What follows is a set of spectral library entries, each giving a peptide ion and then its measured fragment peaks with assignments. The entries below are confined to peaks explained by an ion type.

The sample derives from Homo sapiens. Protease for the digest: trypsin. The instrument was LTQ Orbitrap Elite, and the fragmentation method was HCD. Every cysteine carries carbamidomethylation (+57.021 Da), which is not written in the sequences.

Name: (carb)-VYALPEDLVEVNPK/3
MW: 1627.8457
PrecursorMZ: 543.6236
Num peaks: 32
129.10 11 y1-H2O
136.08 100 Y immonium
143.08 50 b1
147.11 10 y1
199.11 22 int. PE-CO
201.12 18 int. DL-CO
207.11 25 int. YA-CO
226.15 13 y2-H2O
227.10 32 int. PE
229.12 15 int. DL
235.11 42 int. YA
244.17 82 y2
306.14 63 b2
328.18 8 int. DLV
341.18 16 y3-NH3
342.13 81 int. PED
343.20 7 y6 2+
358.21 36 y3
377.18 87 b3
442.23 6 int. VEVN
455.21 38 int. LPED
457.28 41 y4
490.26 11 b4
554.28 11 int. PEDLV
570.30 33 y10 2+
586.32 93 y5
683.32 16 int. PEDLVE
685.39 76 y6
798.47 15 y7
913.50 36 y8
1042.55 23 y9
1139.60 31 y10
Assignment confidence: 0.85

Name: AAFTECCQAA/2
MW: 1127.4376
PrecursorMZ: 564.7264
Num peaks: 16
120.08 100 F immonium
133.04 35 C(cam) immonium
143.08 29 b2
161.09 38 y2
271.14 8 y3-H2O
290.15 14 b3
373.18 12 b4-H2O
378.17 5 int. FTE
391.13 10 int. TEC
391.20 15 b4
502.23 16 b5-H2O
592.19 4 y5-NH3
662.26 11 b6-H2O
680.28 15 b6
822.29 5 b7-H2O
840.30 5 b7
Assignment confidence: 0.99

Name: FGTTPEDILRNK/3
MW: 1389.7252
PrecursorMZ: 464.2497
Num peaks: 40
120.08 100 F immonium
129.10 2 y1-H2O
130.09 4 y1-NH3
141.07 1 int. GT-H2O
147.11 2 y1
159.08 2 int. GT
171.11 2 int. TP-CO
175.11 4 int. TT-CO
177.10 7 a2
185.09 2 int. TT-H2O
199.11 6 int. TP
203.10 2 int. TT
205.10 9 b2
227.10 6 int. PE
261.16 1 y2
322.22 2 y5 2+
342.13 6 int. PED
379.73 2 y6 2+
389.18 2 b4-H2O
417.26 5 y3
444.25 1 y7 2+
455.21 1 int. PEDI
483.77 3 y8-H2O 2+
484.27 4 y8-NH3 2+
492.78 43 y8 2+
513.32 2 y4-NH3
530.34 11 y4
534.30 5 y9-H2O 2+
543.30 7 y9 2+
593.82 1 y10 2+
613.33 4 y11-H2O 2+
622.34 5 y11 2+
643.42 8 y5
741.42 2 y6-NH3
758.45 16 y6
869.49 1 y7-H2O
870.48 2 y7-NH3
887.49 12 y7
966.54 1 y8-H2O
984.55 25 y8
Assignment confidence: 0.99